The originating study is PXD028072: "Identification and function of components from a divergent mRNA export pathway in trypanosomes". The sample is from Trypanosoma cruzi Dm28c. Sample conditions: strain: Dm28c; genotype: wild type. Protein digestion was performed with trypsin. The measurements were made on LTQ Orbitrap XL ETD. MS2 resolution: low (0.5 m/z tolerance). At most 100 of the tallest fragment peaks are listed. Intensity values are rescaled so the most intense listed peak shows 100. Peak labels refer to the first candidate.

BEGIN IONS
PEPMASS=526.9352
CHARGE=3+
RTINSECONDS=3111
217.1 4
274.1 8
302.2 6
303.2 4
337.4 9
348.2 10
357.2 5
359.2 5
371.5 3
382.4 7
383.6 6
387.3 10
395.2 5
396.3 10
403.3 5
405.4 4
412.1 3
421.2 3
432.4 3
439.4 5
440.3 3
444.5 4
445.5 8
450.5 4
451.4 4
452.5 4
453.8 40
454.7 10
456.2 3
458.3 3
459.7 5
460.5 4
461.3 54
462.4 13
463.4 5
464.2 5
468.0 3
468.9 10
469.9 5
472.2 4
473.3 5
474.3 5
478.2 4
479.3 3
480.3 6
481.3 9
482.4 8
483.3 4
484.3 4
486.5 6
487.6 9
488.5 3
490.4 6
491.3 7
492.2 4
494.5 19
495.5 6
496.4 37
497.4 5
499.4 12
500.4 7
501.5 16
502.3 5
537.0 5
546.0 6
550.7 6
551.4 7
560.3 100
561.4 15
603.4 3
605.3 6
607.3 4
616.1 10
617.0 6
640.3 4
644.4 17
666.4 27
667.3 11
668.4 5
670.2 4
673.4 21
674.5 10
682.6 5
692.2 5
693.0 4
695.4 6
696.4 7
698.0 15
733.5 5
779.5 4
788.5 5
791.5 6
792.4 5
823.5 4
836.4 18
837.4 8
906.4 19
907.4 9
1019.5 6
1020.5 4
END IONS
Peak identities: 348.2 -> y3, 461.3 -> y4, 560.3 -> y5, 673.4 -> y6, 337.4 -> y6^2, 788.5 -> y7, 605.3 -> b5, 791.5 -> b6, 396.3 -> b6^2, 906.4 -> b7, 453.8 -> b7^2, 1019.5 -> b8, 616.1 -> b10^2, 387.3 -> b6-18^2, 462.4 -> y4+i, 561.4 -> y5+i, 674.5 -> y6+i, 907.4 -> b7+i, 1020.5 -> b8+i
Match: FRGEDWDIVLNSK
Posterior probability: 0.99
Next best: none
Modified residues: none
Bond coverage: 6 of 12
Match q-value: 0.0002
Protein match: Flagellar attachment zone protein 1 conserved domain-containing protein (TCDM_07422, V5BJ41)
Protein positions: 57-69
Residues the ladder does not order: F1-D5, N11-K13